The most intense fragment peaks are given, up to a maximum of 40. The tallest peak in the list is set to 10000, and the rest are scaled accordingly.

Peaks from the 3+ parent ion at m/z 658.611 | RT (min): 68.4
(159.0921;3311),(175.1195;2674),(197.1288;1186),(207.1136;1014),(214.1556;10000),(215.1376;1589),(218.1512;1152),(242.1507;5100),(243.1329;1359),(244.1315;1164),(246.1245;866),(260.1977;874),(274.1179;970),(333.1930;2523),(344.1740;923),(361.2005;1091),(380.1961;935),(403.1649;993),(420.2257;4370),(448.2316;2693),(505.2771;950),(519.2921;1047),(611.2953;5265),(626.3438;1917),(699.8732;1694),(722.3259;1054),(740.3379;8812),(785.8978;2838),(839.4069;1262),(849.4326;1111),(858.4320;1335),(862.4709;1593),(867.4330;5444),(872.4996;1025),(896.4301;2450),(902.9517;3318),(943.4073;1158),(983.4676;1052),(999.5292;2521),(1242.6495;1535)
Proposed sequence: LEC[+57.0215]ATEGDDSGVEYSWR [99%]
PTMs: carbamidomethylation on C3; Chemical formula: C82H120N22O33S; Calculated mass: 1972.8109 Da; Share of listed intensity explained: 39%; Residues the ladder does not order: L1-E2, A4-D9
Interpreted peaks: immonium W (159.0921) | y1+ (175.1195) | a2+ (215.1376) | b2+ (243.1329) | internal SGV (244.1315) | y2-NH3+ (344.1740) | y2+ (361.2005) | b3+ (403.1649) | y3+ (448.2316) | y4+ (611.2953) | y5-H2O+ (722.3259) | y5+ (740.3379) | y6+ (839.4069) | y7+ (896.4301) | y8+ (983.4676)

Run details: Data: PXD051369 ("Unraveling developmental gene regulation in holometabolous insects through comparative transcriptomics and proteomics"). Taxonomy: Bombyx mori. Experimental condition: material: whole animal; time: pupa, day 3 post-pupation; stage: pupa. The peptides result from digestion with trypsin. Spectra were acquired by HCD fragmentation; the instrument was Orbitrap Exploris 480.